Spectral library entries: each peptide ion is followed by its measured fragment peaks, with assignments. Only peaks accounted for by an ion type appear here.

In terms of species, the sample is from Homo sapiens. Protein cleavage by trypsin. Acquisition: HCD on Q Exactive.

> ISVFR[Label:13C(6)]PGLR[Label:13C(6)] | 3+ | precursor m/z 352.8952
[120.081, 282] (imm(F))
[159.113, 197] (internal SV-CO)
[173.129, 86] (a2)
[181.139, 179] (y1)
[187.108, 56] (internal SV)
[219.150, 62] (internal VF-CO)
[247.145, 155] (internal VF)
[379.247, 73] (y6^2+)
[428.783, 218] (y7^2+)
[431.270, 28] (y4-NH3)
[448.299, 139] (y4)
[463.291, 34] (y8-H2O^2+)
[472.298, 999] (y8^2+)
[593.393, 29] (y5-NH3)
[740.461, 149] (y6-NH3)
[763.450, 37] (b7)
P(correct): 99%

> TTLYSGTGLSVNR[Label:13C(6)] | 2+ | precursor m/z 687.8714
[136.076, 228] (imm(Y))
[175.108, 216] (a2)
[185.092, 269] (b2-H2O)
[203.103, 287] (b2)
[295.186, 143] (y2)
[298.177, 503] (b3-H2O)
[316.188, 159] (b3)
[752.431, 165] (y7)
[809.452, 406] (y8)
[896.494, 999] (y9)
[1059.541, 433] (y10)
[1172.630, 168] (y11)
P(correct): 99%

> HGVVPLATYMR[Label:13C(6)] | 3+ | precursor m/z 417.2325
[104.053, 29] (imm(M))
[110.072, 89] (imm(H))
[136.076, 116] (imm(Y))
[164.113, 25] (y1-NH3)
[181.139, 140] (y1)
[183.150, 121] (internal PL-CO)
[195.088, 115] (b2)
[211.145, 64] (internal PL)
[245.643, 80] (b5^2+)
[276.146, 59] (b3-H2O)
[294.156, 231] (b3)
[295.154, 97] (y2-NH3)
[312.180, 88] (y2)
[365.228, 75] (a4)
[393.225, 999] (b4)
[458.219, 35] (y3-NH3)
[475.244, 141] (y3)
[490.276, 31] (b5)
[576.291, 279] (y4)
[603.367, 103] (b6)
[629.319, 158] (y5-H2O)
[647.328, 349] (y5)
[674.397, 23] (b7)
[742.406, 45] (y6-H2O)
[760.409, 57] (y6)
P(correct): 99%

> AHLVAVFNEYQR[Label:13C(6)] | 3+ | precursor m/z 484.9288
[101.071, 38] (imm(Q))
[102.055, 39] (imm(E))
[110.072, 135] (imm(H))
[120.081, 999] (imm(F))
[136.076, 122] (imm(Y))
[181.139, 155] (y1)
[209.104, 174] (b2)
[251.150, 48] (internal HL)
[262.118, 50] (internal FN)
[292.171, 76] (y2-NH3)
[309.199, 121] (y2)
[322.188, 170] (b3)
[421.257, 150] (b4)
[464.298, 50] (a5)
[472.260, 208] (y3)
[492.293, 358] (b5)
[563.364, 51] (a6)
[591.362, 205] (b6)
[601.306, 147] (y4)
[698.318, 102] (y5-NH3)
[715.346, 243] (y5)
[738.428, 36] (b7)
[845.392, 89] (y6-NH3)
[862.418, 70] (y6)
P(correct): 99%

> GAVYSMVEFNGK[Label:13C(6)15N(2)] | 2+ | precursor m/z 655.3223
[101.071, 245] (a2)
[120.081, 410] (imm(F))
[129.066, 199] (b2)
[136.076, 824] (imm(Y))
[155.127, 245] (y1)
[171.112, 199] (internal AV)
[212.149, 278] (y2)
[228.135, 793] (b3)
[309.163, 177] (y3-NH3)
[326.192, 234] (y3)
[473.259, 549] (y4)
[602.301, 338] (y5)
[701.363, 411] (y6)
[832.411, 385] (y7)
[919.433, 999] (y8)
[1082.495, 483] (y9)
P(correct): 99%

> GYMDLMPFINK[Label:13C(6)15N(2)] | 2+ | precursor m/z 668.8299
[104.053, 484] (imm(M))
[120.081, 194] (imm(F))
[136.076, 517] (imm(Y))
[137.117, 128] (y1-H2O)
[155.127, 111] (y1)
[193.097, 999] (a2)
[217.134, 160] (internal PF-CO)
[221.092, 355] (b2)
[245.129, 349] (internal PF)
[247.075, 200] (internal MD)
[269.170, 396] (y2)
[352.132, 71] (b3)
[358.213, 145] (internal PFI)
[360.158, 206] (internal MDL)
[376.169, 115] (internal MPF)
[382.255, 183] (y3)
[467.161, 94] (b4)
[472.256, 99] (internal PFIN)
[609.348, 102] (y5-NH3)
[626.376, 926] (y5)
[757.417, 340] (y6)
[870.505, 139] (y7)
[985.525, 239] (y8)
[1116.566, 126] (y9)
P(correct): 99%